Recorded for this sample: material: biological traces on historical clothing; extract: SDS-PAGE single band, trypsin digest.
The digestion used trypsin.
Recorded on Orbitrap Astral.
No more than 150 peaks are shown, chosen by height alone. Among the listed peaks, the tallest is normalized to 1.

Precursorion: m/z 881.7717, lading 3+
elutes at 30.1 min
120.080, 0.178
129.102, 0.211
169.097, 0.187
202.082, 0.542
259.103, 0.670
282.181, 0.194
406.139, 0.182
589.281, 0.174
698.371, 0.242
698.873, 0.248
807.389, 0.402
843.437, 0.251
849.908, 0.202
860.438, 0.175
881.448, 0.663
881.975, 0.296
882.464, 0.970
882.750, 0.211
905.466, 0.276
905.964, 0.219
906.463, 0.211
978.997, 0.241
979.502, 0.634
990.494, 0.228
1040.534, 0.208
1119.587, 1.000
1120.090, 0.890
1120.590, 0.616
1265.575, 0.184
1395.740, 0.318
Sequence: NSGM(+15.99)PAIFWLDPYRPHENELIK - high
Elemental formula: C121H179N31O34S
Monoisotopic mass: 2642.2951 Da
Explained intensity: 60%
Bonds covered: 6 of 21
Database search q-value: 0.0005
Order not shown by the fragments: N1-S2, P5-I7, W9-D11, P12-K22
Ions assigned: 1395.740 y11, 698.371 y11^2, 905.466 y14^2, 978.997 y15^2, 1119.587 y18^2, 202.082 b2, 259.103 b3, 406.139 b4, 129.102 y1-H2O, 860.438 precursor-CH4SO^3, 169.097 PA internal, 282.181 PAI internal, 120.080 F immonium, 698.873 y11^2 M+1, 905.964 y14^2 M+1, 906.463 y14^2 M+2, 1120.090 y18^2 M+1, 1120.590 y18^2 M+2